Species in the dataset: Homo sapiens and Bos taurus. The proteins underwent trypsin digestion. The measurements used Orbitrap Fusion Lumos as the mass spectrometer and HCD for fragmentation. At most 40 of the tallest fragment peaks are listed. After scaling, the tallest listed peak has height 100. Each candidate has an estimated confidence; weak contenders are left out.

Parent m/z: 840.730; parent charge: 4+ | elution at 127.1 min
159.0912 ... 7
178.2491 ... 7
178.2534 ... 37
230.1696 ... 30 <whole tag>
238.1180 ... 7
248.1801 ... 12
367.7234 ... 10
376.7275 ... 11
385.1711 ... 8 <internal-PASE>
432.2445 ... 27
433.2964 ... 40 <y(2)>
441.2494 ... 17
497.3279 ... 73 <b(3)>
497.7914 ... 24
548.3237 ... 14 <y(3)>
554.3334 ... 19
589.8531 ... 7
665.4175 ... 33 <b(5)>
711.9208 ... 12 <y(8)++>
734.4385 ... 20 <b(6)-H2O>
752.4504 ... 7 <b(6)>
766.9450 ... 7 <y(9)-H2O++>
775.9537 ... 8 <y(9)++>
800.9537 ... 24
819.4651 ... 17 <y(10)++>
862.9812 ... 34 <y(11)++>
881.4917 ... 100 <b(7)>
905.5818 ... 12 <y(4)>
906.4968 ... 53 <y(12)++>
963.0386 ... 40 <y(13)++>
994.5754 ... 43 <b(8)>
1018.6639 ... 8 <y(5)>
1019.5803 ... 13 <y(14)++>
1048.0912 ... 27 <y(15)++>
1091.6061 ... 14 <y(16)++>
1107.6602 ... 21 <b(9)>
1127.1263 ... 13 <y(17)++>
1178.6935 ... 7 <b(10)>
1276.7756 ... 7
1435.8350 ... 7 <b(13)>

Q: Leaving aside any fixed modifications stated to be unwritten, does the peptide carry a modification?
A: Modified: yes (a TMT 6/10/11-plex tag on the N-terminus, a TMT 6/10/11-plex tag on K23 and a TMT 6/10/11-plex tag on K26).

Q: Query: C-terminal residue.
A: Lysine (K)

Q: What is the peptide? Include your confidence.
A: [TMT6plex]-APVPASELLASGILSSSQFEQLK[TMT6plex]DGK[TMT6plex]
Match confidence: high
Lower-ranked matches: n/a

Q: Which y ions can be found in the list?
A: y2, y3, y4, y5, y8, y9, y10, y11, y12, y13, y14, y15, y16 and y17.

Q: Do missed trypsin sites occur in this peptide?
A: 1; cleavage was missed after K23.

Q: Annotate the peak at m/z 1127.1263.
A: m/z 1127.1263 corresponds to y(17)++, i.e. the last 17 residues (ASGILSSSQFEQLKDGK), charge 2+.

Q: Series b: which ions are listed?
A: b3, b5, b6, b7, b8, b9, b10 and b13.